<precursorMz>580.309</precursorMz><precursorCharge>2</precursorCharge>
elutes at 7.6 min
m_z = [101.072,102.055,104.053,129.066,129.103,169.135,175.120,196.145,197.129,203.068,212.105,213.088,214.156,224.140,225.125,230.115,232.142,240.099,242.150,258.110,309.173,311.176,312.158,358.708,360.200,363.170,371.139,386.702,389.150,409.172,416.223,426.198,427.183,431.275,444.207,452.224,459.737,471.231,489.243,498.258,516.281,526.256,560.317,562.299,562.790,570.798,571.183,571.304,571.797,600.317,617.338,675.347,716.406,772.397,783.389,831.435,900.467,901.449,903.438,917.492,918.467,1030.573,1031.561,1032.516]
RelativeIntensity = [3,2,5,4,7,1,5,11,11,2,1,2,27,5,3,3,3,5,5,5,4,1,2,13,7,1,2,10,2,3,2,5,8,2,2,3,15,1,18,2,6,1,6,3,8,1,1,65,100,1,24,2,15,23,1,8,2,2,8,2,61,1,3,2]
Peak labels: 175.120 y1 +R, 232.142 y2 +G, 360.200 y3 +Q, 489.243 y4 +E, 617.338 y5 +K, 309.173 y5²⁺, 716.406 y6 +V, 358.708 y6²⁺, 831.435 y7 +D, 416.223 y7²⁺, 918.467 y8 +S, 459.737 y8²⁺, 1031.561 y9 +I, 516.281 y9²⁺, 242.150 b2 +QI, 444.207 b4 +SD, 471.231 y4-H2O, 600.317 y5-NH3, 901.449 y8-NH3, 224.140 b2-H2O, 225.125 b2-NH3, 311.176 b3-H2O, 312.158 b3-NH3, 426.198 b4-H2O, 427.183 b4-NH3, 526.256 b5-NH3, 783.389 b7-NH3, 101.072 a1, 214.156 a2, 571.304 parent-H2O²⁺, 571.797 parent-NH3²⁺, 203.068 int(SD), 230.115 int(EQ-CO), 240.099 int(EQ-H2O), 258.110 int(EQ), 102.055 imm. E
First choice: QISDVKEQGR [99%]
Modifications: none
Monoisotopic mass: 1158.5993 Da
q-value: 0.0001
Source protein: CRISPR-associated protein TM1802 (Cas_TM1802) (SAMN02745219_03415, A0A1M6MEN3)
Location: 26-35
Observed mass: 1158.603 Da

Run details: In terms of species, the sample is from Desulfofundulus sp. TPOSR. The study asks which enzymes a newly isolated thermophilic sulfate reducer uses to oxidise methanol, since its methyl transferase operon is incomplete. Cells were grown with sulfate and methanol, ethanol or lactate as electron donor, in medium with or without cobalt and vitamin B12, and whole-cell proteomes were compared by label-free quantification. Experimental condition: strain: TPOSR (DSM 110707); genome: GCF_011393055.1; material: cells; treatment: lactate (20 mM) as electron donor; time: mid-exponential phase. Digestion enzyme: trypsin. Acquisition details: instrument Orbitrap Exploris 480, fragmentation HCD.